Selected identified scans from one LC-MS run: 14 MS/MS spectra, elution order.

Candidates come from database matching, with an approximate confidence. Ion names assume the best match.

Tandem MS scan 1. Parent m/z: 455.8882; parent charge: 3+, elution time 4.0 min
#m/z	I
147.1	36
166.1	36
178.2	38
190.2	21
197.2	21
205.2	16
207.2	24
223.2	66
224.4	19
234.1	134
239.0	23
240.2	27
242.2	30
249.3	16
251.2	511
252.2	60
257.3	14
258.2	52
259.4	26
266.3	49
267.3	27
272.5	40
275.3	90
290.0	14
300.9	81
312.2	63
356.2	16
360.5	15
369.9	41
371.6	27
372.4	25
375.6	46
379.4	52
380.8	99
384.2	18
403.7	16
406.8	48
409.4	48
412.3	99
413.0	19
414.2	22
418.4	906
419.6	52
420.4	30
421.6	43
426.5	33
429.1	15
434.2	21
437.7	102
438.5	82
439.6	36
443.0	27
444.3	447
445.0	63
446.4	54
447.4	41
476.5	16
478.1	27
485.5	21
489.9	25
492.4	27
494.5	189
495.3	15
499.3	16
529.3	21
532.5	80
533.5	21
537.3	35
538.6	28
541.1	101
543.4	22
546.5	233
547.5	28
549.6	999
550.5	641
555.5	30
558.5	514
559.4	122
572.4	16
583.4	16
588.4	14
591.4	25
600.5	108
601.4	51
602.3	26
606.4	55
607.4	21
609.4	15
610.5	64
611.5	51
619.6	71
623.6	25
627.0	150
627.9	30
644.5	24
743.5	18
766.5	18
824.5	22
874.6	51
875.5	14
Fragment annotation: 147.1 = y1, 275.3 = y2, 412.3 = y3, 543.4 = y4, 600.5 = y5, 300.9 = y5²⁺, 380.8 = y6²⁺, 437.7 = y8²⁺, 494.5 = y9²⁺, 558.5 = y10²⁺, 627.0 = y11²⁺, 418.4 = y11³⁺, 251.2 = b2, 379.4 = b3, 492.4 = b4, 606.4 = b6, 546.5 = b10²⁺, 223.2 = a2, 601.4 = y5 13C, 607.4 = b6 13C
Potential peptides: {"LHQLGGC[+57.0215]GMHQK": "confident"}
Precursor mass error: -1.0 ppm
Neutral mass: 1364.643 Da

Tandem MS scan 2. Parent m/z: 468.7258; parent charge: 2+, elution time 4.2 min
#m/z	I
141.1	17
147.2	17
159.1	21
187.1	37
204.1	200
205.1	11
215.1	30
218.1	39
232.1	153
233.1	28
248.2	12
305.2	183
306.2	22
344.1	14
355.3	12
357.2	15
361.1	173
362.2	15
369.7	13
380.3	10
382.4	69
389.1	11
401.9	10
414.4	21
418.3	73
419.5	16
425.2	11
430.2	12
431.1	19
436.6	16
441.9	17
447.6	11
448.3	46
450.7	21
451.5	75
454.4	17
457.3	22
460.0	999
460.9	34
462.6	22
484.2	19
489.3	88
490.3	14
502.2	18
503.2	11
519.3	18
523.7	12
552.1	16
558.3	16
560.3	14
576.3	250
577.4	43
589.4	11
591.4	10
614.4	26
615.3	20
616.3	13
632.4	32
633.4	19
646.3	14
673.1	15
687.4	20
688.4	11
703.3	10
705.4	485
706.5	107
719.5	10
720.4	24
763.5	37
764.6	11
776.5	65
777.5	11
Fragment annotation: 218.1 = y2, 305.2 = y3, 418.3 = y4, 489.3 = y5, 576.3 = y6, 705.4 = y7, 776.5 = y8, 232.1 = b2, 361.1 = b3, 632.4 = b6, 215.1 = b2-NH3, 614.4 = b6-H2O, 204.1 = a2, 460.0 = precursor-H2O²⁺, 362.2 = b3 13C, 419.5 = y4 13C, 490.3 = y5 13C, 577.4 = y6 13C, 706.5 = y7 13C, 777.5 = y8 13C
Potential peptides: {"C[+57.0215]AESAISAK": "confident"}
Precursor mass error: -1.3 ppm
Neutral mass: 935.437 Da

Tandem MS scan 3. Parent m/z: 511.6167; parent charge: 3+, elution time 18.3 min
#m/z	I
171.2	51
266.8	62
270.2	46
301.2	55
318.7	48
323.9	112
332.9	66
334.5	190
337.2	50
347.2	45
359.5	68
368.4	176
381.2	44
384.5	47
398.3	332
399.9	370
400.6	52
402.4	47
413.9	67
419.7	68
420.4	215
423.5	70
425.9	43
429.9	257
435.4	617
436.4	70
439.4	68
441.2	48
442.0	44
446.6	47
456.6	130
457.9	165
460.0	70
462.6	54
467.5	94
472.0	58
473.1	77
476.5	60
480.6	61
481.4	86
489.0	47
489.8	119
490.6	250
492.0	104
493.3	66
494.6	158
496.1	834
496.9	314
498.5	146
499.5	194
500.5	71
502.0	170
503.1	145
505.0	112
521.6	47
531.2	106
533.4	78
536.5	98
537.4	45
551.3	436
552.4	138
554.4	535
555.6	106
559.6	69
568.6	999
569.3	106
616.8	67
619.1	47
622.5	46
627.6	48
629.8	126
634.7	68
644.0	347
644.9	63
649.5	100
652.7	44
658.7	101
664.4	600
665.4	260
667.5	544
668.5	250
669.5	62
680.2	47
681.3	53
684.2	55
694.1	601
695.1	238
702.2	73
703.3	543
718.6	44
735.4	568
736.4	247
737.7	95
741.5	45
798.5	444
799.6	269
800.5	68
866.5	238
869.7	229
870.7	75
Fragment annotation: 301.2 = y3, 398.3 = y4, 554.4 = y5, 667.5 = y6, 334.5 = y6²⁺, 798.5 = y7, 399.9 = y7²⁺, 869.7 = y8, 435.4 = y8²⁺, 492.0 = y9²⁺, 551.3 = b5, 664.4 = b6, 735.4 = b7, 368.4 = b7²⁺, 866.5 = b8, 490.6 = b9²⁺, 568.6 = b10²⁺, 694.1 = b13²⁺, 481.4 = b9-H2O²⁺, 552.4 = b5 13C, 555.6 = y5 13C, 668.5 = y6 13C, 736.4 = b7 13C, 799.6 = y7 13C, 870.7 = y8 13C
Potential peptides: {"RYGSSIAMLRPPGK": "confident"}
Precursor mass error: -0.7 ppm
Neutral mass: 1531.828 Da

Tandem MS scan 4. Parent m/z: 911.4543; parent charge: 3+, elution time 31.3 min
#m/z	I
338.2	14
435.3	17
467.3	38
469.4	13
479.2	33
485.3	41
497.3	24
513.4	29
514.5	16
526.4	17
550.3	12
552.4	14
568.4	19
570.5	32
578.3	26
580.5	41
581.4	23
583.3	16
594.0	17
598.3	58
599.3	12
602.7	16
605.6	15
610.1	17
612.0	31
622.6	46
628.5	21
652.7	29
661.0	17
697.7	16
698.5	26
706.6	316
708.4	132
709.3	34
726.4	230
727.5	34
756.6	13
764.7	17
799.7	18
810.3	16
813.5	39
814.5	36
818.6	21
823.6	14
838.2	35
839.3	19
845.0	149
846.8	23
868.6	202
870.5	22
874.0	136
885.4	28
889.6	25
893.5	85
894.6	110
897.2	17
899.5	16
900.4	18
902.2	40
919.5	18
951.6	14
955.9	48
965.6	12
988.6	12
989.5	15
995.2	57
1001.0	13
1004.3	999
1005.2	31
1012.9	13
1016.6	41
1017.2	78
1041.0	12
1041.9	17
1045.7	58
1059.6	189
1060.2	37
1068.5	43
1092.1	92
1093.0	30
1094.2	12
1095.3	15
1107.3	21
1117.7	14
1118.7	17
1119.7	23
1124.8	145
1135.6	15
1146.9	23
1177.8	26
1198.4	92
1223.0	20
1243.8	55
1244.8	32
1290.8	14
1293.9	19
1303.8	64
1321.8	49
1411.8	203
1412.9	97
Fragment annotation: 513.4 = y4, 628.5 = y5, 885.4 = y8, 1045.7 = y9, 1243.8 = y11, 1411.8 = y13, 706.6 = y13²⁺, 1004.3 = y19²⁺, 1124.8 = y21²⁺, 1198.4 = y22²⁺, 485.3 = b4, 598.3 = b5, 726.4 = b6, 612.0 = b11²⁺, 1321.8 = b12, 467.3 = b4-H2O, 708.4 = b6-H2O, 1303.8 = b12-H2O, 868.6 = y8-NH3 or y24³⁺, 599.3 = b5 13C, 709.3 = b6-H2O 13C, 727.5 = b6 13C, 1244.8 = y11 13C, 1412.9 = y13 13C
Potential peptides: {"EAHFLQPPTNSVPAPTC[+57.0215]AGEDKPLR": "confident"}
Precursor mass error: +0.8 ppm
Neutral mass: 2731.341 Da

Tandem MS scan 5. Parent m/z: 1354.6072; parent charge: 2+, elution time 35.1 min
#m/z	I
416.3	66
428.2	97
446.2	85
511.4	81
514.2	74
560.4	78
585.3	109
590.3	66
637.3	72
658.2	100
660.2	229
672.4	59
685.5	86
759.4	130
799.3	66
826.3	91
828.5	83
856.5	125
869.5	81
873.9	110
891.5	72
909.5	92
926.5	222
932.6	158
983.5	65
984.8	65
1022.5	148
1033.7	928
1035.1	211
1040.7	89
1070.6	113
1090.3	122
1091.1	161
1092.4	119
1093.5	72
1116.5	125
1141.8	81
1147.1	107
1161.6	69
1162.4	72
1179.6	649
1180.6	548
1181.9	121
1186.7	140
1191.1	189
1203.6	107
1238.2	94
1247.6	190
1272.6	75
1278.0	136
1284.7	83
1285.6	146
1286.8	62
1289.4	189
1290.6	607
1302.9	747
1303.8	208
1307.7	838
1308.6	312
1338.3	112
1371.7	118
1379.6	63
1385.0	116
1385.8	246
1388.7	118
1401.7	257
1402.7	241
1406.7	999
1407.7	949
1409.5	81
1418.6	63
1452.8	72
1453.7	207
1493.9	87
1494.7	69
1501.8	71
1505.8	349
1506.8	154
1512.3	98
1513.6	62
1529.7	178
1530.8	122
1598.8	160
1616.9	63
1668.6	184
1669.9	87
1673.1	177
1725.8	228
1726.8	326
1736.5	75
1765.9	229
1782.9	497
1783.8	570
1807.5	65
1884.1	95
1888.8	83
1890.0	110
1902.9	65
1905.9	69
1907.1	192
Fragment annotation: 560.4 = y5, 932.6 = y8, 1092.4 = y9, 1179.6 = y10, 1307.7 = y11, 1406.7 = y12, 1505.8 = y13, 1725.8 = y15, 1782.9 = y16, 1033.7 = y19²⁺, 926.5 = b9, 983.5 = b10, 1040.7 = b11, 1203.6 = b12, 1401.7 = b14, 1529.7 = b15, 1616.9 = b16, 1905.9 = b18, 1161.6 = y10-H2O, 1290.6 = y11-NH3, 1388.7 = y12-H2O, 1765.9 = y16-NH3, 511.4 = b5-H2O, 909.5 = b9-NH3, 1022.5 = b11-H2O, 1284.7 = b13-H2O, 1285.6 = b13-NH3, 1598.8 = b16-H2O, 1501.8 = a15, 1093.5 = y9 13C, 1180.6 = y10 13C, 1286.8 = b13-NH3 13C, 1308.6 = y11 13C, 1402.7 = b14 13C, 1407.7 = y12 13C, 1506.8 = y13 13C, 1530.8 = b15 13C, 1783.8 = y16 13C
Potential peptides: {"SQLAENPGEGGYVVQSC[+57.0215]EDQNDALK": "confident"}
Precursor mass error: -1.2 ppm
Neutral mass: 2707.200 Da

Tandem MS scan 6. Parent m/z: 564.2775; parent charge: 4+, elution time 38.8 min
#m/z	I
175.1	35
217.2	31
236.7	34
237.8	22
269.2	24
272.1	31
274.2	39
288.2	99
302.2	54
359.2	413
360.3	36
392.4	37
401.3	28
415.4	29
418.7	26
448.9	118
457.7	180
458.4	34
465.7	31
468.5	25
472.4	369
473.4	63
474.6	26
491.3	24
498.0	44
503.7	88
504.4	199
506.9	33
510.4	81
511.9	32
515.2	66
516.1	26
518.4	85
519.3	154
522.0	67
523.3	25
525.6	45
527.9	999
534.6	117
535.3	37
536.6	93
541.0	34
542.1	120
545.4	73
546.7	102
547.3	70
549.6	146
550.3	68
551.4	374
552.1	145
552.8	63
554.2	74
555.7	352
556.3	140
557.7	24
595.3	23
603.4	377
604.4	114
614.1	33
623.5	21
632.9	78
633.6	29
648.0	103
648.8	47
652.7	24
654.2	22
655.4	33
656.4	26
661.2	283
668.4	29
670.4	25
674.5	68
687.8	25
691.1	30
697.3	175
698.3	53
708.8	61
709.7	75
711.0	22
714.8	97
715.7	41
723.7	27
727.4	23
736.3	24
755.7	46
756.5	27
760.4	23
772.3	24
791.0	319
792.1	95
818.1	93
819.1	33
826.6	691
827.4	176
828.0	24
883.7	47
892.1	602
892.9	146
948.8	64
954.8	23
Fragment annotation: 175.1 = y1, 288.2 = y2, 359.2 = y3, 472.4 = y4, 603.4 = y5, 674.5 = y6, 661.2 = y18³⁺, 714.8 = y19³⁺, 274.2 = b2, 791.0 = b14²⁺, 527.9 = b14³⁺, 826.6 = b15²⁺, 551.4 = b15³⁺, 892.1 = b16²⁺, 360.3 = y3 13C, 473.4 = y4 13C, 604.4 = y5 13C
Potential peptides: {"IC[+57.0215]TSDQLTHHMANAAMIAIR": "confident"}
Precursor mass error: -0.3 ppm
Neutral mass: 2253.081 Da

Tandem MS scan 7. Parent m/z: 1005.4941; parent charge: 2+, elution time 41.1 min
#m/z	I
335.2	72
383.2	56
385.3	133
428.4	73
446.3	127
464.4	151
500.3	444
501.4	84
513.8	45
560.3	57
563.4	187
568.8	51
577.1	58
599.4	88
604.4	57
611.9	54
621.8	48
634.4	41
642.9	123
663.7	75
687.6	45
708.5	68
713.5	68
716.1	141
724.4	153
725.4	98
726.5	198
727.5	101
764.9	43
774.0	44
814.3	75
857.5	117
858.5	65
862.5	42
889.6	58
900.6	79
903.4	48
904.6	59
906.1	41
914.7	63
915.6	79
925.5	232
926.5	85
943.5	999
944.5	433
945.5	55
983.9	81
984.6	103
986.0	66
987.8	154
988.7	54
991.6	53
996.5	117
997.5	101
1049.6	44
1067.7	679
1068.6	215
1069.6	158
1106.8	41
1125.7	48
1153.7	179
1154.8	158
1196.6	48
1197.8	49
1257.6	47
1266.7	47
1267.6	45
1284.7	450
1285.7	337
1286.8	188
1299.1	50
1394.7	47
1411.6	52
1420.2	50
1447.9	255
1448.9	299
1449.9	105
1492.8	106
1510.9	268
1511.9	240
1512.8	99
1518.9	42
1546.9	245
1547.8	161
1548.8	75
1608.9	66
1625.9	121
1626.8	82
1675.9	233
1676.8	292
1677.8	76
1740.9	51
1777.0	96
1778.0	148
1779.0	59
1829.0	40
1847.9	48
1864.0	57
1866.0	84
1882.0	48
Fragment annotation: 335.2 = y3, 464.4 = y4, 563.4 = y5, 726.5 = y6, 857.5 = y7, 1067.7 = y9, 1196.6 = y10, 1510.9 = y13, 1625.9 = y14, 1740.9 = y15, 385.3 = b3, 500.3 = b4, 599.4 = b5, 713.5 = b6, 943.5 = b8, 1153.7 = b10, 1284.7 = b11, 642.9 = b11²⁺, 1447.9 = b12, 1546.9 = b13, 1675.9 = b14, 1777.0 = b15, 1864.0 = b16, 446.3 = y4-H2O, 708.5 = y6-H2O, 1049.6 = y9-H2O, 1394.7 = y12-NH3, 1492.8 = y13-H2O, 1608.9 = y14-NH3, 925.5 = b8-H2O, 1266.7 = b11-H2O, 915.6 = a8, 1125.7 = a10, 1518.9 = a13, 996.5 = precursor-H2O²⁺, 501.4 = b4 13C, 727.5 = y6 13C, 858.5 = y7 13C, 944.5 = b8 13C, 1068.6 = y9 13C, 1154.8 = b10 13C, 1267.6 = b11-H2O 13C, 1285.7 = b11 13C, 1511.9 = y13 13C, 1547.8 = b13 13C, 1626.8 = y14 13C, 1676.8 = b14 13C
Potential peptides: {"RLDDVNTEPLMYVETSK": "confident"}
Precursor mass error: -1.9 ppm
Neutral mass: 2008.974 Da

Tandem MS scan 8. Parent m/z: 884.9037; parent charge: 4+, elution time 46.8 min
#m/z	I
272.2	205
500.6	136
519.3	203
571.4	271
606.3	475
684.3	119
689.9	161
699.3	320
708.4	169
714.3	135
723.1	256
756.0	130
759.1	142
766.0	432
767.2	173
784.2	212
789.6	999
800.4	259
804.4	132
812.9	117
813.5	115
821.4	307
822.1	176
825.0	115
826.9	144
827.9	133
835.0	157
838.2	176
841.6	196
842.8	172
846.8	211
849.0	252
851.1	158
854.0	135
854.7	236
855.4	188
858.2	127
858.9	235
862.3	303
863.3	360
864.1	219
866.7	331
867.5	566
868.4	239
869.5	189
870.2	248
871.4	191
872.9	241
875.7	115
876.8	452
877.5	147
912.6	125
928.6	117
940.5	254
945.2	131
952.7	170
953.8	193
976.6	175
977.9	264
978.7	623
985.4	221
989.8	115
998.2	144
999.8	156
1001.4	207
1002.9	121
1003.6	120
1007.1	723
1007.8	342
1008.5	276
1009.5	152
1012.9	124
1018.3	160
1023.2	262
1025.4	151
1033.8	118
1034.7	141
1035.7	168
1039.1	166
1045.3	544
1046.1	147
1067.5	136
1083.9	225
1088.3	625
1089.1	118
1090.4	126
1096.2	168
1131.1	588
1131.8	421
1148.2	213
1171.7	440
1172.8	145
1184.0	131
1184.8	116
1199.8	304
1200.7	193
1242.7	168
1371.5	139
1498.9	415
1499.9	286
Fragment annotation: 519.3 = y4, 606.3 = y5, 1008.5 = y8, 1171.7 = y9, 1242.7 = y10, 1371.5 = y11, 945.2 = y16²⁺, 1002.9 = y17²⁺, 571.4 = b5, 708.4 = b6, 825.0 = b15²⁺, 699.3 = b19³⁺, 1083.9 = b20²⁺, 1148.2 = b21²⁺, 766.0 = b21³⁺, 1184.0 = b22²⁺, 789.6 = b22³⁺, 1007.1 = b27³⁺, 1045.3 = b28³⁺, 1088.3 = b29³⁺, 989.8 = b18-H2O²⁺ or y26³⁺, 1131.1 = y19²⁺ or b30³⁺, 1009.5 = y8 13C, 1172.8 = y9 13C
Potential peptides: {"RALETHPDQGGNKEDFAEVAEAYEC[+57.0215]LSNEEK": "confident"}
Precursor mass error: +1.7 ppm
Neutral mass: 3535.586 Da

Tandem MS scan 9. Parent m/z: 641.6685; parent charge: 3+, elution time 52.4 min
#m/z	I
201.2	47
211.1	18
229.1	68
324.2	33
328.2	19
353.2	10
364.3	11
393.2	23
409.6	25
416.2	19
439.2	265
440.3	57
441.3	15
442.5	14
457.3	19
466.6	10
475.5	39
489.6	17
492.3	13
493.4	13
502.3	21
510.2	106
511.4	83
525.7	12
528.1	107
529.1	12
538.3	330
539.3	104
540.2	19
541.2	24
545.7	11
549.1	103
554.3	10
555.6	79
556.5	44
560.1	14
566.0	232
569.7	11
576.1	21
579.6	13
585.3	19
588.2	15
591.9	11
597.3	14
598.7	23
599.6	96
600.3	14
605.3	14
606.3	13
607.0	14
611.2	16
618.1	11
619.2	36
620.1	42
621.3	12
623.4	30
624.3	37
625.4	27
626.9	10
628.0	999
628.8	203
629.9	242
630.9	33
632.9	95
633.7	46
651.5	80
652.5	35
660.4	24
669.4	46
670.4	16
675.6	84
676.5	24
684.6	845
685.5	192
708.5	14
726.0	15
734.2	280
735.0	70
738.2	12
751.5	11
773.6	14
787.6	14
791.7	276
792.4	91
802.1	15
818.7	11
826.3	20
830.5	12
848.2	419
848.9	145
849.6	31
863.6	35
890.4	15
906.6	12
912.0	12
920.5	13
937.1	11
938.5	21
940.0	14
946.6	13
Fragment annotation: 475.5 = y8²⁺, 549.1 = y9²⁺, 599.6 = y10²⁺, 628.0 = y11²⁺, 684.6 = y12²⁺, 734.2 = y13²⁺, 791.7 = y14²⁺, 528.1 = y14³⁺, 848.2 = y15²⁺, 566.0 = y15³⁺, 669.4 = b6, 675.6 = y12-H2O²⁺, 324.2 = b3-H2O, 439.2 = b4-H2O, 538.3 = b5-H2O, 201.2 = a2, 440.3 = b4-H2O 13C, 539.3 = b5-H2O 13C, 670.4 = b6 13C
Potential peptides: {"EVLDVLGTFMIHHQGAR": "confident"}
Precursor mass error: +0.2 ppm
Neutral mass: 1921.984 Da

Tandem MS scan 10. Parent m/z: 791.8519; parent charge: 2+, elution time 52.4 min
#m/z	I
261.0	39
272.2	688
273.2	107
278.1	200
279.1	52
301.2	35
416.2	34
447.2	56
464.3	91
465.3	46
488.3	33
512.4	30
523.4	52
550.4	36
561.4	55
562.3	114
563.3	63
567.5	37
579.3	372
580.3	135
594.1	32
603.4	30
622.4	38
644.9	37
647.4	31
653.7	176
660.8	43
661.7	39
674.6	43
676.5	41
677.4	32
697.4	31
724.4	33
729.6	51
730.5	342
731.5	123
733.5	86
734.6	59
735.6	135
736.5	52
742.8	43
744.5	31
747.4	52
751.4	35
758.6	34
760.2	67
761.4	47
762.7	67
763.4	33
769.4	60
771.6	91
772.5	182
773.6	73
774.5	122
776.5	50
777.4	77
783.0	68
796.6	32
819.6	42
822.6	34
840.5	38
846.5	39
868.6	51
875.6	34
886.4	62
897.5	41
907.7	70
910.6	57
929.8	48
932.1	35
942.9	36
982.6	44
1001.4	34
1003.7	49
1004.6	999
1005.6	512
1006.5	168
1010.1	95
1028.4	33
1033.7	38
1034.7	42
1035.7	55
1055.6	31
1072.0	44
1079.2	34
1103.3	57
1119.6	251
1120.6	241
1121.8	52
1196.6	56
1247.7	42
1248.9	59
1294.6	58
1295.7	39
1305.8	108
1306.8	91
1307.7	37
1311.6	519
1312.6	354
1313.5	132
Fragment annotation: 272.2 = y2, 550.4 = y4, 697.4 = y5, 1004.6 = y8, 1119.6 = y9, 1305.8 = y10, 653.7 = y10²⁺, 278.1 = b2, 464.3 = b3, 579.3 = b4, 676.5 = b5, 886.4 = b7, 1196.6 = b9, 1311.6 = b10, 447.2 = b3-NH3, 561.4 = b4-H2O, 562.3 = b4-NH3, 772.5 = b6-NH3, 1294.6 = b10-NH3, 580.3 = b4 13C, 773.6 = b6-NH3 13C, 1005.6 = y8 13C, 1295.7 = b10-NH3 13C, 1306.8 = y10 13C, 1312.6 = b10 13C
Potential peptides: {"YNWDPLPM[+15.9949]YDPR": "confident"}
Precursor mass error: -1.9 ppm
Neutral mass: 1581.689 Da

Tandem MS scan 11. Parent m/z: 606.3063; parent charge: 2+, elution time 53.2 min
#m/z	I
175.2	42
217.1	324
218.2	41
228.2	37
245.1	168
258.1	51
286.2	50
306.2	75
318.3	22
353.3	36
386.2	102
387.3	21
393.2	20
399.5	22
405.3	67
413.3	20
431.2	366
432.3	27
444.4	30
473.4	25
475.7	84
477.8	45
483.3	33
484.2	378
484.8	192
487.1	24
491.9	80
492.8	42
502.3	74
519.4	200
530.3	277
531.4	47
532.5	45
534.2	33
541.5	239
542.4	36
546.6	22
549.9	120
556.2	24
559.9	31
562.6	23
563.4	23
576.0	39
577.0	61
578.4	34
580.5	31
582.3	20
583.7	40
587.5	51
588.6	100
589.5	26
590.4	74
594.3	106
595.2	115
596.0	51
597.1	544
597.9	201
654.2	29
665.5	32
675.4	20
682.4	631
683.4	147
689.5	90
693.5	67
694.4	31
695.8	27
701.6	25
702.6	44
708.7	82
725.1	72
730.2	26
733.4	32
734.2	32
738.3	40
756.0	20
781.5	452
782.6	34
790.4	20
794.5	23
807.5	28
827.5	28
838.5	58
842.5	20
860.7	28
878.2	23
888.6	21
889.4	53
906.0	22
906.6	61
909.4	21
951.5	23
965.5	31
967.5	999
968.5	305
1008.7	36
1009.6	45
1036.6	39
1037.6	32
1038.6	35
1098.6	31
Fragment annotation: 175.2 = y1, 306.2 = y2, 405.3 = y3, 519.4 = y4, 682.4 = y5, 781.5 = y6, 967.5 = y7, 484.2 = y7²⁺, 1098.6 = y8, 549.9 = y8²⁺, 245.1 = b2, 431.2 = b3, 530.3 = b4, 693.5 = b5, 807.5 = b6, 906.6 = b7, 413.3 = b3-H2O, 675.4 = b5-H2O, 790.4 = b6-NH3, 889.4 = b7-NH3, 217.1 = a2, 597.1 = precursor-H2O²⁺, 432.3 = b3 13C, 531.4 = b4 13C, 683.4 = y5 13C, 694.4 = b5 13C, 782.6 = y6 13C, 968.5 = y7 13C
Potential peptides: {"IMWVYNVMR": "confident"}
Precursor mass error: -0.9 ppm
Neutral mass: 1210.598 Da

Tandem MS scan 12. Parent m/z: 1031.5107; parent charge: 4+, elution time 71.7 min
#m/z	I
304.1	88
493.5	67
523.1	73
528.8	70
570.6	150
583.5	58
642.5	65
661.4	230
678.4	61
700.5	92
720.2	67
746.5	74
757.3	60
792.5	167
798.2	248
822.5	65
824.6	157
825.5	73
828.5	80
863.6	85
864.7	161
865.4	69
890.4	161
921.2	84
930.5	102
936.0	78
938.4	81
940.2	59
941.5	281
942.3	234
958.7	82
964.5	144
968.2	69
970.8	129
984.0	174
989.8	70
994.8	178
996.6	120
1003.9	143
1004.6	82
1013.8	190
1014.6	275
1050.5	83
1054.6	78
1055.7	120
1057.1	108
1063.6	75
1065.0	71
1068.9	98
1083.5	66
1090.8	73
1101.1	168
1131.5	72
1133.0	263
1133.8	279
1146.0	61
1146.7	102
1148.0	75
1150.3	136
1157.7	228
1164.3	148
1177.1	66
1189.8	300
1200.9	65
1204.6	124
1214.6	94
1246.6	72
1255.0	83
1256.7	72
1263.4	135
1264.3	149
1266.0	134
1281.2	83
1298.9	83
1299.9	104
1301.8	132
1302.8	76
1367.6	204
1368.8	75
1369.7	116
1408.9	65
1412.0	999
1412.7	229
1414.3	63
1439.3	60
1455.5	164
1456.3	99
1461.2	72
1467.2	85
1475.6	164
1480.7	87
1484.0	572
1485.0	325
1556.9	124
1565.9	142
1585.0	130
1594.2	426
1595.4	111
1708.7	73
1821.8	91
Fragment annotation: 304.1 = y2, 1054.6 = y10, 798.2 = y15²⁺, 1003.9 = y19²⁺, 1068.9 = y20²⁺, 1133.0 = y21²⁺, 1189.8 = y22²⁺, 1263.4 = y23²⁺, 1298.9 = y24²⁺, 1412.0 = y26²⁺, 1455.5 = y27²⁺, 970.8 = y27³⁺, 1484.0 = y28²⁺, 989.8 = y28³⁺, 1594.2 = y30²⁺, 824.6 = b8, 1157.7 = b11, 1301.8 = b13, 1467.2 = b28²⁺, 1585.0 = y30-H2O²⁺, 678.4 = b7-NH3, 1164.3 = b22-H2O²⁺, 1414.3 = b27-H2O²⁺, 994.8 = b10 or b19²⁺, 1214.6 = b12 or y34³⁺, 825.5 = b8 13C, 1302.8 = b13 13C
Potential peptides: {"GRAPTLVELGYGSPEAFIEEEVIATQSSHPPGEDAAIER": "probable"}
Precursor mass error: -1.1 ppm
Neutral mass: 4122.014 Da

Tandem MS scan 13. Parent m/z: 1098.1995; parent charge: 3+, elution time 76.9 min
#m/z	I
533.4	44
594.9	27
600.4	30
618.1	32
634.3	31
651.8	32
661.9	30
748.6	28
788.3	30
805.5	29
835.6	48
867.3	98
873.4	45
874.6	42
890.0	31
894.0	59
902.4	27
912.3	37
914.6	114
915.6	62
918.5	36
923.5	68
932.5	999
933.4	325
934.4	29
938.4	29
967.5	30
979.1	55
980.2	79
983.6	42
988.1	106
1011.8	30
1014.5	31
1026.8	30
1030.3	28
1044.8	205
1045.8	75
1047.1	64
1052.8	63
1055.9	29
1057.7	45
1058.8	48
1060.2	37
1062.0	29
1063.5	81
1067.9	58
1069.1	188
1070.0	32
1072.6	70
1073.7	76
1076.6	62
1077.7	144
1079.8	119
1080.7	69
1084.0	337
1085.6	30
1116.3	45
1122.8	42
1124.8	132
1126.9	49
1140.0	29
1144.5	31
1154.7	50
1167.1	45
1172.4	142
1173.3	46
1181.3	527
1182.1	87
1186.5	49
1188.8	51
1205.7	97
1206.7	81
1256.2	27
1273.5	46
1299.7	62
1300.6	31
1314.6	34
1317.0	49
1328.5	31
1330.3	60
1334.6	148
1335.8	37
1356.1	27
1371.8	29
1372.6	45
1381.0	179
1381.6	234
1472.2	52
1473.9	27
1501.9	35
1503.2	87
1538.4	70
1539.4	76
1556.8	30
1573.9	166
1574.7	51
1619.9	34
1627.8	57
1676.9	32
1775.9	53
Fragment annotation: 533.4 = y5, 634.3 = y6, 835.6 = y8, 932.5 = y9, 1205.7 = y11, 1334.6 = y12, 1381.6 = y24²⁺, 923.5 = b16²⁺, 980.2 = b17²⁺, 1044.8 = b18²⁺, 1124.8 = b19²⁺, 1181.3 = b20²⁺, 1330.3 = b23²⁺, 1063.5 = b9-H2O, 914.6 = b16-H2O²⁺ or y9-H2O, 933.4 = y9 13C, 1206.7 = y11 13C, 1335.8 = y12 13C
Potential peptides: {"FSALLPYC[+57.0215]EHWAEAVALEC[+57.0215]LPSNTPFAAK": "probable"}
Precursor mass error: +1.0 ppm
Neutral mass: 3291.577 Da

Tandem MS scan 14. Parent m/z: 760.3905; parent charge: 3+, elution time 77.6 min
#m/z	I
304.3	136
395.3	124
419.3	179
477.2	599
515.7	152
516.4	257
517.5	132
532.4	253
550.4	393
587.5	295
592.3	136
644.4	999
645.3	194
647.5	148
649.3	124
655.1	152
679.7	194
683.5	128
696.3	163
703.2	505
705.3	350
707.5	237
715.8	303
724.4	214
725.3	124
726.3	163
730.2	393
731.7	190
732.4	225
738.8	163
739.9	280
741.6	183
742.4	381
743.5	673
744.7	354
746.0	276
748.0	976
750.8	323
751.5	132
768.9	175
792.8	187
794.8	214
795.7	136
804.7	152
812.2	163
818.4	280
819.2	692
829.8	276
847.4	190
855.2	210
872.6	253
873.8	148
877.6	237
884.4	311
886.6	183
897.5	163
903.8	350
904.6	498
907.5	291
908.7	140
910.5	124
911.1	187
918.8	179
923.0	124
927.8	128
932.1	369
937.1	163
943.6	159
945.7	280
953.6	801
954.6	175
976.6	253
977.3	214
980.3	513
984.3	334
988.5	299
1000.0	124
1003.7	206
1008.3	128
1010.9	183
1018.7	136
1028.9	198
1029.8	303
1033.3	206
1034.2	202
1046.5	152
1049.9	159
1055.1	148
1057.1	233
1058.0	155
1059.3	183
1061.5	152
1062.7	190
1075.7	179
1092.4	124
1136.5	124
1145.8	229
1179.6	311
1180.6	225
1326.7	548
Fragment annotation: 304.3 = y2, 516.4 = y4, 587.5 = y5, 644.4 = y6, 743.5 = y7, 953.6 = y9, 819.2 = y14²⁺, 1179.6 = b11, 1326.7 = b12, 768.9 = b14²⁺, 932.1 = b18²⁺, 645.3 = y6 13C, 744.7 = y7 13C, 954.6 = y9 13C, 1180.6 = b11 13C
Potential peptides: {"QTLATGAEEDYFPLVGAVLER": "confident"}
Precursor mass error: +0.7 ppm
Neutral mass: 2278.150 Da

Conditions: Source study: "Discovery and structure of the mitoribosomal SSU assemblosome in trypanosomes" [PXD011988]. Source species: Trypanosoma brucei brucei TREU927. Affinity-purified small subunit assembly intermediate of the Trypanosoma brucei mitochondrial ribosome was analysed by LC-MS/MS to inventory mitoribosomal proteins and maturation factors. The inventory supported a cryo-EM structure. No comparison groups are designed. Conditions of this sample: strain: TREU927; material: affinity-purified mitoribosomal small subunit assembly intermediate. Enzymatic digestion was performed using trypsin. Note that the instrument was LTQ Orbitrap Elite. Fragment m/z values are accurate only to about 0.5.